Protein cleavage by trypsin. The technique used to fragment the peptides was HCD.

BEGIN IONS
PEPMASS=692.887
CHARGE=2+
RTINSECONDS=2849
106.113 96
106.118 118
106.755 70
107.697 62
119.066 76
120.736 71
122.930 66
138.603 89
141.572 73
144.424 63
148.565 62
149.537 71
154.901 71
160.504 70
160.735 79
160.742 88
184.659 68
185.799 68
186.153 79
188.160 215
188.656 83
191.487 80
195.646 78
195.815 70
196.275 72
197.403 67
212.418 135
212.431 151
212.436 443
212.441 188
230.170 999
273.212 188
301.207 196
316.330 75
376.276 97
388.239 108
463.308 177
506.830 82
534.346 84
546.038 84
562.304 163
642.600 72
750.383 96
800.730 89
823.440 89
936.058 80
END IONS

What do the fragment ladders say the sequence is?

For precursor m/z 692.887 and charge 2+: neutral mass 1383.759 Da.

y series read C-terminus first; origin at water plus a proton (19.018):
y1 376.276: +357.258 = K(+229.16)
y2 463.308: +87.032 = S
y3 534.346: +71.038 = A
End of the y ladder to MH+: 850.42 = a stretch of undetermined residues

Here is the b series, read from the N-terminus and starting from a proton (1.007):
b1 301.207: +300.200 = A with the terminal +229.16
b2 388.239: +87.032 = S
b4 562.304: +174.065 = perhaps S + S
b6 750.383: +188.079 = possibly G + M, or S + T

Between the cleavages of b 750.383 and y 534.346, by the precursor mass: 101.04 = T

From these steps alone: [+229.1629]-AS<174.065><188.079>TASK[+229.1629].

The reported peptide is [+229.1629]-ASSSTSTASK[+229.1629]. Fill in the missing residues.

174.065 = SS (calculated 174.064)
188.079 = TS (calculated 188.080)
Total: 1383.761 Da calculated, 1383.759 Da from the precursor.

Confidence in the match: 0.99
Peak annotations: intact tag at 230.170; a1 at 273.212; b1 at 301.207; y1 at 376.276; b2 at 388.239; y2 at 463.308; y3 at 534.346; b4 at 562.304; b6 at 750.383